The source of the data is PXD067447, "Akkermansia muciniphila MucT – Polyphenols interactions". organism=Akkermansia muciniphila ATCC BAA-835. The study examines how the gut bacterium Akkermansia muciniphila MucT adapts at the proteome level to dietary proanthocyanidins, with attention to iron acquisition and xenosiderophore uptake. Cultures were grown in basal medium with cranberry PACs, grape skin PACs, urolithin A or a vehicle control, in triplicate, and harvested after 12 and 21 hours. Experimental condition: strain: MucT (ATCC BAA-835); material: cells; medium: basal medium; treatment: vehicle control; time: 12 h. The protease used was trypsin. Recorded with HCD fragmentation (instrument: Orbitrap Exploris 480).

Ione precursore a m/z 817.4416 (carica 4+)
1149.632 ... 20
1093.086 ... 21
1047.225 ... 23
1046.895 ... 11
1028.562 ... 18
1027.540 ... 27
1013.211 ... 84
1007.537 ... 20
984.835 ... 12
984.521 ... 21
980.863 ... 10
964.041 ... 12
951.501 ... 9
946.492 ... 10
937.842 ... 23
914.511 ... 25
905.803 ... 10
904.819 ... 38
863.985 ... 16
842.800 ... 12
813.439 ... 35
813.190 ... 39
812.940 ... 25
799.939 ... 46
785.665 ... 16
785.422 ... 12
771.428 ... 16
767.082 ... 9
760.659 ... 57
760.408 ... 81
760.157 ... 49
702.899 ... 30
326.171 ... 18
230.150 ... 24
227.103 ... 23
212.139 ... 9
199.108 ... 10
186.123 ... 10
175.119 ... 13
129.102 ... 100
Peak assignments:
m/z 175.119: y1
m/z 702.899: y12++
m/z 771.428: y13++
m/z 799.939: y14++
m/z 863.985: y15++
m/z 914.511: y16++
m/z 964.041: y17++
m/z 1028.562: y18++
m/z 1093.086: y19++
m/z 1149.632: y20++
m/z 842.800: y22+++
m/z 904.819: y23+++
m/z 937.842: y24+++
m/z 980.863: y25+++
m/z 1013.211: y26+++
m/z 760.157: y26++++
m/z 1046.895: y27+++
m/z 785.422: y27++++
m/z 230.150: b2
m/z 212.139: b2-H2O
m/z 951.501: b8-H2O
m/z 812.940: prec-H2O++++
m/z 813.190: prec-NH3++++
m/z 186.123: internal-KG
m/z 199.108: internal-TP
m/z 227.103: internal-PE
m/z 326.171: internal-PEV
m/z 760.408: y26++++ isotope
m/z 760.659: y26++++ 2nd isotope
m/z 813.439: prec-NH3++++ isotope
m/z 1047.225: y27+++ isotope
Top hit: KTPEVWDILEEVTKGHPVMLNRAPTLHR
Confidence: secure
Modified residues: none
Elemental formula: C146H236N42O41S
Calculated mass: 3265.7394 Da
Mass error: -0.6 ppm
Intensity explained: 78%
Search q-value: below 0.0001
Source protein: DNA-directed RNA polymerase subunit beta' (rpoC, B2UQY1)
Position in protein: 408-435
Neutral mass: 3265.737 Da